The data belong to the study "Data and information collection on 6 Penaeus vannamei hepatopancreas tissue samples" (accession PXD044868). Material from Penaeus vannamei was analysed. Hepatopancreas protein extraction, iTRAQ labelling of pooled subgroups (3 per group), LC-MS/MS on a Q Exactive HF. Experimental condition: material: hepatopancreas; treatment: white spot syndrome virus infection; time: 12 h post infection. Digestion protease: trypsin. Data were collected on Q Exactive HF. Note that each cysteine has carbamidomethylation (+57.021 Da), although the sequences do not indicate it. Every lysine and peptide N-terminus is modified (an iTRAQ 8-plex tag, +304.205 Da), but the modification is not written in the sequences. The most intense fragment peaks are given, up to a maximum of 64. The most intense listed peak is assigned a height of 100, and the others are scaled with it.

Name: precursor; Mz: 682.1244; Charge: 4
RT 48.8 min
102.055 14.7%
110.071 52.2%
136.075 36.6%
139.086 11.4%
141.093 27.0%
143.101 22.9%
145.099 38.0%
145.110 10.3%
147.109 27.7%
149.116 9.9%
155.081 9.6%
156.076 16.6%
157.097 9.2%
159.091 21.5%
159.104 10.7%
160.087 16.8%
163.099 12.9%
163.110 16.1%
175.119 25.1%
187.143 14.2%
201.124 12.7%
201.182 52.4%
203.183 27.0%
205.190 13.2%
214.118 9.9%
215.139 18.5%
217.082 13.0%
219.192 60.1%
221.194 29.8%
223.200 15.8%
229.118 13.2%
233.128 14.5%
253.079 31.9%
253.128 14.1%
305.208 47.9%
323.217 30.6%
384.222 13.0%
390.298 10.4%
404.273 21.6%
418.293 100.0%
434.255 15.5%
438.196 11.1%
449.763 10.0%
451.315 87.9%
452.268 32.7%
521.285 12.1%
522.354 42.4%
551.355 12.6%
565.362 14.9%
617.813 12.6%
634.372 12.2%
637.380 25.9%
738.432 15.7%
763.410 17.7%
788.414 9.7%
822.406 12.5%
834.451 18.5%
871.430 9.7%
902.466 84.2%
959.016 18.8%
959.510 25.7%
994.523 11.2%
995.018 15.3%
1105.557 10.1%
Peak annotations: 451.315 [y1], 902.466 [b13²⁺], 522.354 [y2], 637.380 [y3], 959.510 [b14²⁺ M+1], 959.016 [b14²⁺], 834.451 [b5], 763.410 [b4], 738.432 [y4], 434.255 [b1], 995.018 [b15²⁺ M+1], 102.055 [Imm-E], 634.372 [b3], 521.285 [b2], 994.523 [b15²⁺], 788.414 [b11²⁺]
Possible sequences:
#1 ESLEAVELDRELDLATDAK | almost certain
Mods: only the fixed ones
Theoretical neutral mass: 2724.4643 Da
Error: +1.5 ppm
Matched intensity: 29%
Residues the ladder does not order: V6-E11, L12-D13